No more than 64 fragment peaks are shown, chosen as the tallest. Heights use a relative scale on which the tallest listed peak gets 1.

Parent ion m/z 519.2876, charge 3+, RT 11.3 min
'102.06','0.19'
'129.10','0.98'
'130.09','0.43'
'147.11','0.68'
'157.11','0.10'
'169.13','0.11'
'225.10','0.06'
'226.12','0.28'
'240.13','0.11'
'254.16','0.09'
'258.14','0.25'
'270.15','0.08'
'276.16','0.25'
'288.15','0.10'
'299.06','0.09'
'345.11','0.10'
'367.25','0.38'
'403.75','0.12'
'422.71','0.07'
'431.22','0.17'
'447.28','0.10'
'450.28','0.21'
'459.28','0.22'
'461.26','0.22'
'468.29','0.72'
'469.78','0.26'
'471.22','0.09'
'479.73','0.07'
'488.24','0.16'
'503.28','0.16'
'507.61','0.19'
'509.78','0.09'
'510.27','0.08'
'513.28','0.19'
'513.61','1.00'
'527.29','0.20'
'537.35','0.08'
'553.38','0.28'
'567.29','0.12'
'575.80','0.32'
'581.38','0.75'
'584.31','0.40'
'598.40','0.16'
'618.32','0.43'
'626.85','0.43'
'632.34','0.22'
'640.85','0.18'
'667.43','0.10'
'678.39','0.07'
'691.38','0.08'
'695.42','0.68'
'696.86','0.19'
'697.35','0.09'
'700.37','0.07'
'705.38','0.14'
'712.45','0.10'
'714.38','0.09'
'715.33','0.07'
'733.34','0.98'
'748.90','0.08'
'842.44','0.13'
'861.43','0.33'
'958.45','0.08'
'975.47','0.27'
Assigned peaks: 147.11 [y1], 276.16 [y2], 503.28 [y4], 618.32 [y5], 733.34 [y6], 861.43 [y7], 431.22 [y7(2+)], 975.47 [y8], 488.24 [y8(2+)], 254.16 [b2], 367.25 [b3], 468.29 [b4], 581.38 [b5], 695.42 [b6], 469.78 [b8(2+)], 527.29 [b9(2+)], 584.31 [b10(2+)], 640.85 [b11(2+)], 705.38 [b12(2+)], 129.10 [y1-18], 130.09 [y1-17], 258.14 [y2-18], 715.33 [y6-18], 422.71 [y7-17(2+)], 958.45 [y8-17], 479.73 [y8-17(2+)], 691.38 [y12-18(2+)], 450.28 [b4-18], 678.39 [b6-17], 403.75 [b7-17(2+)], 461.26 [b8-17(2+)], 575.80 [b10-17(2+)], 632.34 [b11-17(2+)], 696.86 [b12-17(2+)], 553.38 [a5], 667.43 [a6], 513.28 [precursor-18(3+)], 513.61 [precursor-17(3+)], 345.11 [internal DDN], 102.06 [E immonium]
First choice: RPITLNKDDNIEK [near certain, 99%]
Theoretical neutral mass: 1554.8366 Da | Bonds covered: 11 of 12 | Protein match: CBS domain-containing protein (MMP0278, Q6M0J2) | Location: 10-22 | Species: Methanococcus maripaludis | Observed mass: 1554.841 Da

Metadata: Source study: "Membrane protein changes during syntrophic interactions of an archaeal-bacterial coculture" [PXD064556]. Organisms in this study: Nitratidesulfovibrio vulgaris str. Hildenborough and Methanococcus maripaludis S2. Recorded for this sample: treatment: monoculture; material: whole cells; medium: CCMA medium, anaerobic, 37 °C; time: stationary phase. Cleavage enzyme: trypsin. These are HCD spectra acquired on Orbitrap Exploris 480.